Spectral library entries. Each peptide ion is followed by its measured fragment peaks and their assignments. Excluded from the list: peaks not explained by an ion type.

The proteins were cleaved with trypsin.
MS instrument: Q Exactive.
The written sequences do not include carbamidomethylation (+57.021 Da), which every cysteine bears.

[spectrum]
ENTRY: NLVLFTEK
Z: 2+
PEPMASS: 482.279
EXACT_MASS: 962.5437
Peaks
[120.081] 23 [imm F]
[129.102] 15 [y1-H2O]
[130.086] 7 [y1-NH3]
[147.113] 14 [y1]
[185.165] 9 [int(LV-CO)]
[200.139] 100 [a2]
[213.159] 12 [int(LV)]
[228.134] 24 [b2]
[231.095] 3 [int(TE)]
[233.164] 2 [int(LF-CO)]
[249.123] 4 [int(FT)]
[258.144] 11 [y2-H2O]
[261.159] 3 [int(LF)]
[276.156] 9 [y2]
[309.192] 2 [b3-H2O]
[327.203] 10 [b3]
[360.229] 2 [int(VLF)]
[362.206] 3 [int(LFT)]
[377.202] 36 [y3]
[506.264] 6 [y4-H2O]
[524.270] 31 [y4]
[637.354] 47 [y5]
[736.422] 42 [y6]
Est. probability: 99%

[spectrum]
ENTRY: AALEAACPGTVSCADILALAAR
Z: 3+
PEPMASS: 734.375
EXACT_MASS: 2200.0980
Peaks
[115.086] 4 [a2]
[133.043] 19 [imm C(cam)]
[143.081] 15 [b2]
[155.081] 4 [int(PG)]
[175.119] 24 [y1]
[185.128] 10 [int(AL)]
[201.123] 4 [int(TV)]
[232.074] 4 [int(AC)]
[238.118] 18 [int(PGT-H2O)]
[243.133] 17 [int(LE)]
[246.156] 16 [y2]
[248.069] 11 [int(SC)]
[256.128] 10 [int(PGT)]
[256.165] 25 [b3]
[314.170] 14 [int(ALE)]
[317.193] 33 [y3]
[327.202] 13 [int(ALAA)]
[347.102] 15 [int(CAD)]
[357.212] 4 [a4]
[385.207] 16 [b4]
[430.278] 37 [y4]
[434.133] 17 [int(SCAD)]
[442.226] 9 [int(PGTVS)]
[456.244] 17 [b5]
[501.313] 87 [y5]
[527.282] 29 [b6]
[614.397] 100 [y6]
[687.312] 28 [b7]
[727.483] 39 [y7]
[757.904] 16 [y15^2]
[758.402] 24 [y15^2 13C]
[842.512] 69 [y8]
[913.543] 54 [y9]
[924.419] 9 [b10-H2O]
[942.427] 11 [b10]
[1023.494] 4 [b11-H2O]
[1073.575] 33 [y10]
[1160.609] 62 [y11]
[1259.666] 10 [y12]
Est. probability: 99%